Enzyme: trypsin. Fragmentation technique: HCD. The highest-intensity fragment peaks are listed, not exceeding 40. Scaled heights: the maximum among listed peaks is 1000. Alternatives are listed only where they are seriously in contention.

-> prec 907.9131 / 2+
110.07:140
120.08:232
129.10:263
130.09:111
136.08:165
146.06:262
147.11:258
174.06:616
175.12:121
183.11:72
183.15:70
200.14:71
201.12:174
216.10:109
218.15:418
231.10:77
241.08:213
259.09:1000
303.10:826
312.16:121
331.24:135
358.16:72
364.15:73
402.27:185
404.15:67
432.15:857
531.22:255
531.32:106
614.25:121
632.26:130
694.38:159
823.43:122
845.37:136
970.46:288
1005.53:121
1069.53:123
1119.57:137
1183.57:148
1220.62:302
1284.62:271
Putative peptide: (ac)-MEEVTNVM(ox)EYEAIAK
Assignment confidence: confident
Mods: acetylation on the N-terminus and oxidation on M8; Calculated mass: 1813.8114 Da; Precursor mass error: +0.1 ppm; Bonds covered: 14 of 14; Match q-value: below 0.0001; Order not fixed by the main ion series: none
Fragment ions:
- 129.10: y1-H2O
- 130.09: y1-NH3
- 136.08: immonium Y
- 146.06: a1
- 147.11: y1
- 174.06: b1
- 200.14: y2-H2O
- 201.12: y2-NH3
- 216.10: internal TN
- 218.15: y2
- 241.08: internal EE-H2O
- 259.09: internal EE
- 303.10: b2
- 331.24: y3
- 358.16: internal EEV
- 364.15: internal YEA
- 402.27: y4
- 404.15: a3
- 432.15: b3
- 531.22: b4
- 531.32: y5
- 614.25: b5-H2O
- 632.26: b5
- 694.38: y6
- 823.43: y7
- 845.37: b7
- 970.46: y8
- 1005.53: y9-CH4SO
- 1069.53: y9
- 1119.57: y10-CH4SO
- 1183.57: y10
- 1220.62: y11-CH4SO
- 1284.62: y11